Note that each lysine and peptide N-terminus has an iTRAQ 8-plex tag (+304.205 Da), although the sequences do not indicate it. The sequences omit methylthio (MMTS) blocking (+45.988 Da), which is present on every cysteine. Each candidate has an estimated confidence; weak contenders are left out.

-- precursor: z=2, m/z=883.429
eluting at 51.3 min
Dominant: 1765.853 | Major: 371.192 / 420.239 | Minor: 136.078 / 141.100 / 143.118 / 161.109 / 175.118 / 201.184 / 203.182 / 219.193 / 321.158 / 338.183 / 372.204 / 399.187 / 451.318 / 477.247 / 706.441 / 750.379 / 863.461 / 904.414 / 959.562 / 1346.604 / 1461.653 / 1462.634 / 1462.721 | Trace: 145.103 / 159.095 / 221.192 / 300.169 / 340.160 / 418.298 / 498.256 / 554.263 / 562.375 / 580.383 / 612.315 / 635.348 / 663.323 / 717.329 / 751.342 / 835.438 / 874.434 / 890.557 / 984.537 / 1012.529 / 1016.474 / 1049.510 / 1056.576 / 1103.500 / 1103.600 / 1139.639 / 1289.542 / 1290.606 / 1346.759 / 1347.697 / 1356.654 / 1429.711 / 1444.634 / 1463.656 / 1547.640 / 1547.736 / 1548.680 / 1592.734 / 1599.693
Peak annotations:
| m/z | ion |
|---|---|
| 175.12 | y1 +R |
| 338.18 | y2 +Y |
| 554.26 | y4 +SE |
| 717.33 | y5 +Y |
| 1016.47 | y7 +LW |
| 1103.50 | y8 +S |
| 1346.60 | y10 +GW |
| 420.24 | b1 +D |
| 750.38 | b4 +GWS |
| 863.46 | b5 +L |
| 321.16 | y2-NH3 |
| 635.35 | a3 |
| 874.43 | precursor-H2O++ |
| 1765.85 | precursor |
| 136.08 | imm. Y |
Peptide candidates: {"DGWSLWYSEYR": 0.99}
Modifications: only the fixed ones; Calculated monoisotopic mass: 1764.8414 Da; Intensity explained: 44%; Bond coverage: 8 of 10; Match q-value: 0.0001; Source protein: Elongation factor 1-gamma (EEF1G, P26641); Location: 317-327; Precursor neutral mass: 1764.843 Da

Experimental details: Source species: Homo sapiens. The sample: strain: Calu-3; material: cells. Enzymatic digestion was performed using trypsin. Instrument used: TripleTOF 5600.